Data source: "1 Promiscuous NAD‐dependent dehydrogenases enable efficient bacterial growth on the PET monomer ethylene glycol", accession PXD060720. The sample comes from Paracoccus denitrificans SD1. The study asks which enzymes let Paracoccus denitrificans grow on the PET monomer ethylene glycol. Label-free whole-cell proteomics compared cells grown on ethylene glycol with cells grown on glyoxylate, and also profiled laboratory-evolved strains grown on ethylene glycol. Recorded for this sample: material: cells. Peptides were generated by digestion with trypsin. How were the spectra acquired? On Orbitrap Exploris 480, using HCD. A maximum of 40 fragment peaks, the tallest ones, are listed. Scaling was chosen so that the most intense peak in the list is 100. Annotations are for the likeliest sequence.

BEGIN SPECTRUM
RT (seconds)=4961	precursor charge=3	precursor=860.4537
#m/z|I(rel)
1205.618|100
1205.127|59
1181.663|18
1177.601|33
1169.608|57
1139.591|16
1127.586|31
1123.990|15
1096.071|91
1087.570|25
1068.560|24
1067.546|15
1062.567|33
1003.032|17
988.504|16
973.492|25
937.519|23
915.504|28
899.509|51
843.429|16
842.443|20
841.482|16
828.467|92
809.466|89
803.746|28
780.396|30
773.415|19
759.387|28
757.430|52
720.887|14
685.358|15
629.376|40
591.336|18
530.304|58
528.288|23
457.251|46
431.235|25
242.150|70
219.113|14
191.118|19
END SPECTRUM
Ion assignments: y4 (431.235) | y5 +V (530.304) | y6 +V (629.376) | y7 +Q (757.430) | y8 +A (828.467) | y9 +A (899.509) | y10 +Y (1062.567) | y11 +D (1177.601) | y18++ (1003.032) | y19++ +E (1067.546) | y20++ +G (1096.071) | y21++ +F (1169.608) | y22++ +A (1205.127) | y22+++ (803.746) | b3 +AVA (242.150) | b9 (915.504) | b11 +PD (1127.586) | b14++ +FKD (759.387) | y20-NH3++ (1087.570) | internal AF-CO (191.118) | internal AF (219.113)
Peptide: AVAFGEALRPDFKDYAAQVVANAR
P(correct): 99%
Mods: none | Calculated monoisotopic mass: 2578.3292 Da | Bonds covered: 15 of 23 | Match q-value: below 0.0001 | Protein match: Serine hydroxymethyltransferase (glyA, A1B0I7) | Organism: Paracoccus denitrificans | Observed mass: 2578.339 Da | Order not shown by the fragments: A1-V2, A7-R9, P10-D11, F12-K13, A21-R24